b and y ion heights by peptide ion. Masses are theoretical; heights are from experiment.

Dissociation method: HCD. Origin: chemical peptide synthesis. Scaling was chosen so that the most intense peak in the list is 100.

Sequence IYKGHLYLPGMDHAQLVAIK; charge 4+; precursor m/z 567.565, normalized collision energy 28
1) 640.345[100.0] "y12++"
2) 718.722[32.8] "y19+++"
3) 664.368[28.2] "y18+++"
4) 438.242[24.0] "b7++"
5) 494.784[21.5] "b8++"
6) 427.232[19.3] "y12+++"
7) 147.113[17.8] "y1"
8) 875.477[17.1] "b7"
9) 712.414[16.6] "b6"
10) 696.887[16.5] "y13++"
11) 599.330[16.3] "b5"
12) 277.155[13.3] "b2"
13) 694.855[11.1] "b12++"
14) 591.819[10.5] "y11++"
15) 988.561[8.8] "b8"
16) 260.197[7.4] "y2"
17) 356.711[7.0] "b6++"
18) 778.419[6.5] "y14++"
19) 742.482[5.9] "y7"
20) 563.308[5.9] "y10++"
21) 331.234[5.5] "y3"
22) 919.475[4.4] "b16++"
23) 621.670[4.1] "y17+++"
24) 1004.527[4.0] "b18++"
25) 969.009[3.9] "b17++"
26) 440.274[3.6] "y8++"
27) 613.319[3.5] "b16+++"
28) 879.541[3.5] "y8"
29) 1279.683[1.9] "y12"
30) 543.311[1.8] "b9++"
31) 509.259[1.8] "b13+++"
32) 637.342[1.7] "b11++"
33) 575.624[1.7] "b15+++"
34) 834.961[1.7] "y15++"
35) 646.342[1.6] "b17+++"
36) 430.302[1.5] "y4"
37) 602.663[1.4] "y16+++"
38) 300.169[1.2] "b5++"

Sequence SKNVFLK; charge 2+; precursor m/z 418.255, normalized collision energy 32
1) 620.377[100.0] "y5"
2) 147.113[59.9] "y1"
3) 407.265[47.7] "y3"
4) 260.197[40.6] "y2"
5) 216.134[30.9] "b2"
6) 506.334[21.2] "y4"
7) 374.739[17.1] "y6++"
8) 429.246[12.2] "b4"
9) 576.314[12.0] "b5"
10) 330.177[10.1] "b3"
11) 748.472[5.4] "y6"
12) 689.398[4.0] "b6"

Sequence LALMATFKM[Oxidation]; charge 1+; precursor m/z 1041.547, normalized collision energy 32
1) 294.148[100.0] "y2"
2) 298.213[76.4] "b3"
3) 542.264[64.3] "y4"
4) 441.217[63.7] "y3"
5) 613.301[34.5] "y5"
6) 185.128[28.9] "b2"
7) 601.338[28.0] "b6"
8) 500.290[26.8] "b5"
9) 429.253[26.1] "b4"
10) 744.342[16.0] "y6"
11) 748.406[15.4] "b7"
12) 166.053[11.1] "y1"
13) 857.426[8.1] "y7"
14) 876.501[7.2] "b8"

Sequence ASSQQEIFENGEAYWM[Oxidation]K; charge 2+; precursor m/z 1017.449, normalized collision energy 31
1) 480.228[100.0] "y3"
2) 1290.546[80.1] "y10"
3) 294.148[63.3] "y2"
4) 643.291[48.8] "y4"
5) 631.268[48.7] "b6"
6) 1014.435[42.1] "y8"
7) 900.392[38.7] "y7"
8) 714.328[37.5] "y5"
9) 1143.478[27.8] "y9"
10) 502.226[27.4] "b5"
11) 1403.630[26.9] "y11"
12) 374.167[26.2] "b4"
13) 159.076[25.1] "b2"
14) 744.352[24.7] "b7"
15) 1532.673[20.1] "y12"
16) 147.113[10.2] "y1"

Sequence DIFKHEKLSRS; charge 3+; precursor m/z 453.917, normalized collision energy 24
1) 566.317[100.0] "y9++"
2) 428.735[12.8] "y7++"
3) 462.267[11.7] "y4"
4) 492.783[11.3] "y8++"
5) 229.118[10.5] "b2"
6) 449.743[9.7] "b7++"
7) 360.206[4.5] "y6++"
8) 295.685[3.5] "y5++"
9) 590.362[2.9] "y5"
10) 627.851[2.8] "b10++"
11) 349.183[2.7] "y3"
12) 106.050[2.5] "y1"
13) 856.464[2.5] "y7"
14) 506.285[2.3] "b8++"
15) 719.405[1.6] "y6"
16) 770.383[1.6] "b6"
17) 641.341[1.4] "b5"
18) 385.695[1.4] "b6++"
19) 321.174[0.9] "b5++"

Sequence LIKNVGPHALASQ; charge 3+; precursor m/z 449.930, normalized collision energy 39
1) 147.076[100.0] "y1"
2) 430.261[99.3] "b8++"
3) 465.780[42.5] "b9++"
4) 227.175[36.5] "b2"
5) 234.108[25.3] "y2"
6) 625.403[14.9] "b6"
7) 469.313[14.6] "b4"
8) 930.552[6.3] "b9"
9) 568.382[5.4] "b5"
10) 722.456[5.0] "b7"
11) 522.322[4.4] "b10++"
12) 313.205[3.8] "b6++"
13) 361.732[3.1] "b7++"
14) 355.270[2.5] "b3"
15) 859.515[1.8] "b8"
16) 557.840[1.2] "b11++"

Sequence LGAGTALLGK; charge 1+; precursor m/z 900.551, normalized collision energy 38
1) 204.134[100.0] "y2"
2) 317.218[69.1] "y3"
3) 471.256[68.1] "b6"
4) 242.150[37.9] "b3"
5) 430.302[34.3] "y4"
6) 147.113[30.4] "y1"
7) 584.340[30.2] "b7"
8) 400.219[27.3] "b5"
9) 171.113[18.6] "b2"
10) 501.340[15.5] "y5"
11) 299.171[11.7] "b4"

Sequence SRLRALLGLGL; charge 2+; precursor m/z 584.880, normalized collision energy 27
1) 584.363[100.0] "b5"
2) 189.123[29.6] "y2"
3) 490.822[25.1] "b9++"
4) 519.333[25.0] "b10++"
5) 132.102[24.3] "y1"
6) 513.326[18.2] "b4"
7) 925.619[16.5] "y9"
8) 359.229[15.3] "y4"
9) 244.140[13.2] "b2"
10) 434.280[12.1] "b8++"
11) 472.313[10.3] "y5"
12) 405.769[8.5] "b7++"

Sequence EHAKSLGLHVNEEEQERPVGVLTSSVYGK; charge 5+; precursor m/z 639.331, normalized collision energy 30
1) 640.330[100.0] "y6"
2) 741.378[49.4] "y7"
3) 780.396[45.2] "b21+++"
4) 747.373[44.8] "b20+++"
5) 367.198[21.0] "y3"
6) 553.298[17.8] "y5"
7) 267.109[12.8] "b2"
8) 147.113[10.5] "y1"
9) 204.134[10.4] "y2"
10) 818.091[10.2] "b22+++"
11) 466.266[7.0] "y4"
12) 487.264[6.5] "b9++"
13) 371.193[5.5] "y7++"
14) 338.146[5.4] "b3"
15) 854.462[5.2] "y8"
16) 536.799[4.9] "b10++"
17) 728.366[4.9] "b19+++"
18) 722.863[3.9] "b13++"
19) 787.384[3.4] "b14++"
20) 662.992[3.2] "b17+++"
21) 1170.091[3.0] "b21++"
22) 427.735[2.8] "y8++"
23) 525.258[2.6] "b14+++"
24) 593.820[2.5] "b11++"
25) 786.396[2.5] "y21+++"
26) 695.343[2.2] "b18+++"
27) 320.669[1.6] "y6++"
28) 418.735[1.6] "b8++"
29) 277.153[1.5] "y5++"

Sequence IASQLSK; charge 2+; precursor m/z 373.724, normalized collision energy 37
1) 234.145[100.0] "y2"
2) 347.229[63.7] "y3"
3) 633.357[46.5] "y6"
4) 147.113[46.3] "y1"
5) 185.128[42.5] "b2"
6) 562.320[38.3] "y5"
7) 400.219[12.8] "b4"
8) 475.287[6.0] "y4"

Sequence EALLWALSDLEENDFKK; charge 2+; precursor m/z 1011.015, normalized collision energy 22
1) 1224.574[100.0] "y10"
2) 314.171[94.3] "b3"
3) 1408.695[93.4] "y12"
4) 684.372[83.7] "b6"
5) 1337.658[67.8] "y11"
6) 427.255[63.0] "b4"
7) 613.334[62.9] "b5"
8) 797.456[57.2] "b7"
9) 1594.775[55.1] "y13"
10) 854.433[50.8] "y14++"
11) 797.891[50.0] "y13++"
12) 1022.515[48.7] "y8"
13) 1137.542[40.4] "y9"
14) 422.276[37.6] "y3"
15) 780.389[32.9] "y6"
16) 651.346[28.9] "y5"
17) 999.515[27.4] "b9"
18) 910.975[25.2] "y15++"
19) 909.431[24.8] "y7"
20) 201.087[19.3] "b2"
21) 147.113[17.9] "y1"
22) 884.488[17.3] "b8"
23) 537.303[16.6] "y4"
24) 275.208[15.8] "y2"
25) 1112.599[13.5] "b10"
26) 1241.641[11.9] "b11"
27) 946.494[11.1] "y16++"
28) 1599.754[10.3] "b14"
29) 1370.684[7.7] "b12"
30) 1707.859[5.5] "y14"
31) 1746.822[3.5] "b15"
32) 704.851[3.4] "y12++"
33) 1874.917[2.7] "b16"

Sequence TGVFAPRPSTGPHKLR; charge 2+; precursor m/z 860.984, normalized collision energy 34
1) 717.386[100.0] "b14++"
2) 175.119[92.7] "y1"
3) 992.564[92.0] "y9"
4) 258.145[70.8] "b3"
5) 773.928[42.7] "b15++"
6) 623.362[32.8] "y11++"
7) 1071.558[29.1] "b11"
8) 729.404[25.2] "b7"
9) 1305.670[21.4] "b13"
10) 496.785[19.4] "y9++"
11) 405.213[17.7] "b4"
12) 707.431[17.3] "y6"
13) 1546.849[16.3] "b15"
14) 159.076[15.6] "b2"
15) 288.203[15.0] "y2"
16) 448.259[14.4] "y8++"
17) 653.339[13.8] "b13++"
18) 658.881[13.7] "y12++"
19) 476.250[10.9] "b5"
20) 1433.765[10.0] "b14"
21) 416.298[9.5] "y3"
22) 732.415[8.8] "y13++"
23) 810.460[8.4] "y15++"
24) 895.511[8.0] "y8"
25) 808.479[7.3] "y7"
26) 1168.611[6.4] "b12"
27) 1014.537[5.1] "b10"